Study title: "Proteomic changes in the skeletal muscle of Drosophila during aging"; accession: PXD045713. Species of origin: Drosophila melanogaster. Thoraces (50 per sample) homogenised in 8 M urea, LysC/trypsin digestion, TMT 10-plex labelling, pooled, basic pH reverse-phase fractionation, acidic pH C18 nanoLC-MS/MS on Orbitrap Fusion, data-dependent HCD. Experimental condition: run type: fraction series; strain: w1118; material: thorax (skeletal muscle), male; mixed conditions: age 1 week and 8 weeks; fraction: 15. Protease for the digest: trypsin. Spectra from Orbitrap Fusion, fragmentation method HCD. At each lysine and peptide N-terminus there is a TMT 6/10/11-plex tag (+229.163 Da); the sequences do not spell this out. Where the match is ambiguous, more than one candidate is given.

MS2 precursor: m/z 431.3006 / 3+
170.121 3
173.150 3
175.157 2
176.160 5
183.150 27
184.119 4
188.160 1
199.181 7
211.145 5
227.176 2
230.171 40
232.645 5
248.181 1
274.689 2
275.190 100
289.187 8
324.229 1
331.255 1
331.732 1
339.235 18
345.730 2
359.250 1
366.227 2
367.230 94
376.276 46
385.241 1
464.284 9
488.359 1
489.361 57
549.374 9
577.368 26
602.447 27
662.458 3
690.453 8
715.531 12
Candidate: HPIIILK
Match confidence: 0.99
Modifications: only the fixed ones | Molecular formula: C57[13C]8H112N12[15N]2O12 | Monoisotopic mass: 1290.8793 Da | Precursor error: +0.5 ppm | Cleavages seen: 6 of 6 | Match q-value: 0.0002 | Order not shown by the fragments: none
Fragment annotation: 183.150 [PI-CO internal], 184.119 [b1++], 199.181 [II-CO internal], 211.145 [PI internal], 227.176 [II internal], 230.171 [intact tag], 232.645 [b2++], 289.187 [b3++], 324.229 [PII internal], 339.235 [a1+], 345.730 [b4++], 359.250 [y1-NH3+], 367.230 [b1+], 376.276 [y1+], 464.284 [b2+], 489.361 [y2+], 549.374 [a3+], 577.368 [b3+], 602.447 [y3+], 662.458 [a4+], 690.453 [b4+], 715.531 [y4+]